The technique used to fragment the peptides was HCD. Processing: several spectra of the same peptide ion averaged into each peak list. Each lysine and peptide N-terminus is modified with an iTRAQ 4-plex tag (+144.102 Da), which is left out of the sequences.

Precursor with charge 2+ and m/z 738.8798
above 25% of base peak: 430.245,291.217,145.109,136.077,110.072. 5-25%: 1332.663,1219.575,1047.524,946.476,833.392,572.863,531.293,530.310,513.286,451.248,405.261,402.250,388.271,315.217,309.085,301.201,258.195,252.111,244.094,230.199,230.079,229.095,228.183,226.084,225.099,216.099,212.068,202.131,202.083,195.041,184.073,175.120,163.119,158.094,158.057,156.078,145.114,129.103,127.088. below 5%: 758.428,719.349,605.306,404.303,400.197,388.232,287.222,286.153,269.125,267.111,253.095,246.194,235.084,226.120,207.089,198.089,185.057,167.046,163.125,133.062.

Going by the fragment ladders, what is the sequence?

Since the precursor at m/z 738.8798 has charge 2+, its neutral mass is 1475.745 Da.

y ladder as read from the C-terminus, with water plus a proton (19.018) as the base:
y1 175.120: +156.102 = R
y(n) 605.306: +430.186 = an unresolved gap
y(n) 719.349: +114.043 = N
y(n) 833.392: +114.043 = N
y(n) 946.476: +113.084 = L/I
y(n) 1047.524: +101.048 = T
y(n) 1219.575: +172.051 = a mass that would fit D + G
Intact peptide (MH+) less the final y ion: 257.18 = L/I with the terminal +144.10

b ions, from the N-terminus, starting at a proton (1.007):
b1 258.195: +257.188 = L/I with the terminal +144.10
b2 315.217: +57.022 = G
b3 430.245: +115.028 = D
b4 531.293: +101.048 = T
b6 758.428: +227.135 = a mass that would fit A + R, or L/I + N, or Q + V

Partial sequence: LGDTLNN[430.186]R. Any L could be I.

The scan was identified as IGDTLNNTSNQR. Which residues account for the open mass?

The gap of 430.186 is TSNQ, calculated 430.181.
Total: 1475.745 Da calculated, 1475.745 Da from the precursor.

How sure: 0.99
Peak assignments: 145.109 = intact tag; 158.094 = y1-NH3; 175.120 = y1; 230.199 = a1; 258.195 = b1; 286.153 = y2-NH3; 287.222 = a2; 315.217 = b2; 400.197 = y3-NH3; 402.250 = a3; 430.245 = b3; 513.286 = b4-H2O; 531.293 = b4; 605.306 = y5; 719.349 = y6; 758.428 = b6; 833.392 = y7; 946.476 = y8; 1047.524 = y9; 1219.575 = y11